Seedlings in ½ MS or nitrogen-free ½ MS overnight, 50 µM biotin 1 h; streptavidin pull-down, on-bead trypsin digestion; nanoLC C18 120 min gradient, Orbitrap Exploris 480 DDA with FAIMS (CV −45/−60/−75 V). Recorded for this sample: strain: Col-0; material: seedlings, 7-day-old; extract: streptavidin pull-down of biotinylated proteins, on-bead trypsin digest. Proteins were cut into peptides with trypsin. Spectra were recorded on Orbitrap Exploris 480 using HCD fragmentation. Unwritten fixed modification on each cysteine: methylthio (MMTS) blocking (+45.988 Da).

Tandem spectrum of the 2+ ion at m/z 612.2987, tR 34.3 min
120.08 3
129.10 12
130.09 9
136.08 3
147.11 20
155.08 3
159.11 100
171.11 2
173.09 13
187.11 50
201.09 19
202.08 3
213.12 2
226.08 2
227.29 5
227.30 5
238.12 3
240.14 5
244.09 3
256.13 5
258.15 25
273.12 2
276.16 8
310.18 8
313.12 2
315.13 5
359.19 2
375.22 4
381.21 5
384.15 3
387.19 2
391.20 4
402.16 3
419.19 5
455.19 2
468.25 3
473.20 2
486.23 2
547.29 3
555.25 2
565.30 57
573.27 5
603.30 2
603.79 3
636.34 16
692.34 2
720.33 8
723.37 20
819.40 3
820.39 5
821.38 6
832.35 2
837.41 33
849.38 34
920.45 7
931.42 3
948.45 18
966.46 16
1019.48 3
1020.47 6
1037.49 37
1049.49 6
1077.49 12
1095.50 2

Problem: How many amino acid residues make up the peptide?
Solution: It contains 12 residues.

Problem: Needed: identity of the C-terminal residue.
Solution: It is lysine (K).

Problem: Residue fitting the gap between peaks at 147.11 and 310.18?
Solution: It works out to 163.07, which fits tyrosine (Y) (residue mass 163.06).

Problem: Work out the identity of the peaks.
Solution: y1 +K 147.11; y2 +Y 310.18; y3 +A 381.21; y4 +S 468.25; y5 +P 565.30; y6 +A 636.34; y7 +S 723.37; y8 +N 837.41; y9 +E 966.46; y10 +A 1037.49; b2 +SV 187.11; b3 +A 258.15; b4 +E 387.19; b11 1077.49; y1-H2O 129.10; y1-NH3 130.09; y5-H2O 547.29; y8-H2O 819.40; y8-NH3 820.39; y9-H2O 948.45; y10-H2O 1019.48; y10-NH3 1020.47; b3-H2O 240.14; a2 159.11; a4 359.19; a11 1049.49; precursor-H2O 2+ 603.30; precursor-NH3 2+ 603.79; internal VA 171.11; internal AE-CO 173.09; internal AE 201.09; internal NS 202.08; internal EN-H2O 226.08; internal SAP-H2O 238.12; internal EN 244.09; internal SAP 256.13; internal NSA 273.12; internal AEN 315.13; internal AENS 402.16; internal PSAY 419.19; Imm-Y 136.08

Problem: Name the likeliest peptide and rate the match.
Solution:
1) SVAENSAPSAYK | 0.99

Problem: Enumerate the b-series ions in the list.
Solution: b2, b3, b4 and b11.

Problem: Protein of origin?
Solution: T12C22.11 protein (T12C22.11, Q9LPE7), residues 160 to 171; it is shared, with other genes numbering 4.

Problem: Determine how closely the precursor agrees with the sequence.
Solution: That is an error of -0.1 ppm, since the calculated m/z is 612.2988.